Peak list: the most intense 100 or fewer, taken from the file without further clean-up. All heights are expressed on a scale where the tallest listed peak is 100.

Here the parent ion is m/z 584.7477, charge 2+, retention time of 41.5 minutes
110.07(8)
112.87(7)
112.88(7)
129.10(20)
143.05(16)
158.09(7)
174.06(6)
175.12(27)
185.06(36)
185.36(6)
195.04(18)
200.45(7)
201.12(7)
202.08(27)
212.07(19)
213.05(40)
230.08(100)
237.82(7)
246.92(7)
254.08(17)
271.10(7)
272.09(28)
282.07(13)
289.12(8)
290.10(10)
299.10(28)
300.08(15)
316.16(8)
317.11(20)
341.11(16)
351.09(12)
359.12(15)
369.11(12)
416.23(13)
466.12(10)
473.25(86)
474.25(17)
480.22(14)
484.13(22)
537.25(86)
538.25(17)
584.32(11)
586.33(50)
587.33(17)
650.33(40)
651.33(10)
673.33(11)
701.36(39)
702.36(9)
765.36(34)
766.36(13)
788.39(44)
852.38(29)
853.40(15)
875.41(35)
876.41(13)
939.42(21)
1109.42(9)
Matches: {"DNSSDLGGTM(+15.99)R": "99%"}
Mass error: -1.5 ppm | Bond coverage: 7 of 10 | From protein: CTP synthase (pyrG, Q7WD72) | Taxon: Bordetella bronchiseptica | Precursor neutral mass: 1167.481 Da
Matched peaks:
- 158.09: y1-NH3
- 175.12: y1
- 202.08: a2
- 212.07: b2-H2O
- 213.05: b2-NH3
- 230.08: b2
- 272.09: int. SSD-H2O
- 289.12: a3
- 290.10: int. SSD
- 299.10: b3-H2O
- 300.08: b3-NH3
- 317.11: b3
- 416.23: y4-CH4SO
- 473.25: y5-CH4SO
- 474.25: y5-CH4SO isotope
- 480.22: y4
- 537.25: y5
- 538.25: y5 isotope
- 586.33: y6-CH4SO
- 587.33: y6-CH4SO isotope
- 650.33: y6
- 651.33: y6 isotope
- 701.36: y7-CH4SO
- 702.36: y7-CH4SO isotope
- 765.36: y7
- 788.39: y8-CH4SO
- 852.38: y8
- 939.42: y9

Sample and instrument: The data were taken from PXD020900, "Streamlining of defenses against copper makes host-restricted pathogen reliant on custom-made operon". The sample is from Bordetella bronchiseptica. Conditions of this sample: material: cells; medium: Stainer-Scholte medium. The proteins were cleaved with trypsin. Measured on Q Exactive.